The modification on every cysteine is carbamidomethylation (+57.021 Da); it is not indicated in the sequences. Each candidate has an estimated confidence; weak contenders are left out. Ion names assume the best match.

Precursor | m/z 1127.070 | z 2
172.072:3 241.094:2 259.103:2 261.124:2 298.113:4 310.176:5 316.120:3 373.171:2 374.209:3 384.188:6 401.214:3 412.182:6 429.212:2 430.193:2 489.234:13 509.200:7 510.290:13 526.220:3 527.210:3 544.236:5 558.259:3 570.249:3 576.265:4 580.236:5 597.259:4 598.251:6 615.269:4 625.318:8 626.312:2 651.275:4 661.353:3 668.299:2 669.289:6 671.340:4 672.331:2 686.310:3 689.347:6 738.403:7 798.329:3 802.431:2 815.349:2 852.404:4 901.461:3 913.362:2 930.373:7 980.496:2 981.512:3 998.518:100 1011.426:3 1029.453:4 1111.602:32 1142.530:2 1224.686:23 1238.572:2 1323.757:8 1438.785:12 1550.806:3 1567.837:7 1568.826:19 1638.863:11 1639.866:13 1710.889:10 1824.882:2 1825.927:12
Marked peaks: 310.176: y2, 510.290: y4, 625.318: y5, 738.403: y6, 901.461: y7, 998.518: y8, 1111.602: y9, 1224.686: y10, 1323.757: y11, 1438.785: y12, 1567.837: y13, 1638.863: y14, 172.072: b2, 259.103: b3, 429.212: b5, 544.236: b6, 615.269: b7, 686.310: b8, 815.349: b9, 930.373: b10, 1029.453: b11, 1142.530: b12, 980.496: y8-18, 1550.806: y13-17, 241.094: b3-18, 298.113: b4-18, 412.182: b5-17, 526.220: b6-18, 527.210: b6-17, 597.259: b7-18, 598.251: b7-17, 668.299: b8-18, 669.289: b8-17, 798.329: b9-17, 913.362: b10-17, 1011.426: b11-18, 401.214: a5, 261.124: int(PY), 373.171: int(SGLD), 374.209: int(LPY), 489.234: int(PYLD), 576.265: int(PYLDS), 689.347: int(PYLDSL), 1639.866: y14 13C
Match: NGSGLDAAEDVLLPYLDSLYK
Probability: 0.99
Next best: nothing close
Mods: none | Calculated monoisotopic mass: 2252.1212 Da | Bonds covered: 16 of 20 | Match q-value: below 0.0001 | Precursor neutral mass: 2252.125 Da | Order not shown by the fragments: N1-G2, G4-L5, S18-L19, Y20-K21

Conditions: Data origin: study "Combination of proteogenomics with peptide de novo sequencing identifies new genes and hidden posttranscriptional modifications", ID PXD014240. The sample under study is from Sordaria macrospora. Recorded for this sample: strain: R19027 (wild type); genotype: wild type; genome: PRJNA391581; material: mycelium; time: 7 days; medium: BMM liquid medium; method: trypsin digestion, pH 8. The peptides come from proteins digested with trypsin.